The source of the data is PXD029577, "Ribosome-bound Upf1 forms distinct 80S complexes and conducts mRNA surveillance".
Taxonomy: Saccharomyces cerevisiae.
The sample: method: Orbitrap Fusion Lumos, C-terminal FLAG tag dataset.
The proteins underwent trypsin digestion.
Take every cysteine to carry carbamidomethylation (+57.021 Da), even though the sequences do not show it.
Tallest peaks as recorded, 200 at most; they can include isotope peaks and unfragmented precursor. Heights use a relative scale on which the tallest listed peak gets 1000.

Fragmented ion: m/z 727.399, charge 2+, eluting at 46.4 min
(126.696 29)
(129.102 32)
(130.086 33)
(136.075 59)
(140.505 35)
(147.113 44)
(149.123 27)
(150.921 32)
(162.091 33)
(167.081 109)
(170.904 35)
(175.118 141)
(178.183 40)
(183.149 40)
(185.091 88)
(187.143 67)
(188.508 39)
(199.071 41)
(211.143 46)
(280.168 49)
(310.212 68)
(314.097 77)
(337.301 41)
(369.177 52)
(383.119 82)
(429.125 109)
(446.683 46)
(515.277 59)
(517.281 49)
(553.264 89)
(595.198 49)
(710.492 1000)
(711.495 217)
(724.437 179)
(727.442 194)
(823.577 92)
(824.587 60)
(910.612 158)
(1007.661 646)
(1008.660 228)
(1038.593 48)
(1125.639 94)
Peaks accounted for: 175.118 (y1), 710.492 (y6), 823.577 (y7), 910.612 (y8), 1007.661 (y9), 199.071 (b2-H2O), 314.097 (b3-H2O), 429.125 (b4-H2O), 167.081 (PS-H2O internal), 183.149 (IP-CO internal), 185.091 (PS internal), 211.143 (IP internal), 310.212 (PLV internal), 711.495 (y6 M+1), 824.587 (y7 M+1), 1008.660 (y9 M+1)
Proposed sequence: ESDDPSIPLVIIR
Chance of being right: 90%
Other possibilities: none
PTMs: none; Theoretical neutral mass: 1452.7824 Da; Protein's organism: Saccharomyces cerevisiae; Neutral mass: 1452.783 Da; Residues whose order the peaks leave open: E1-D4, P8-I12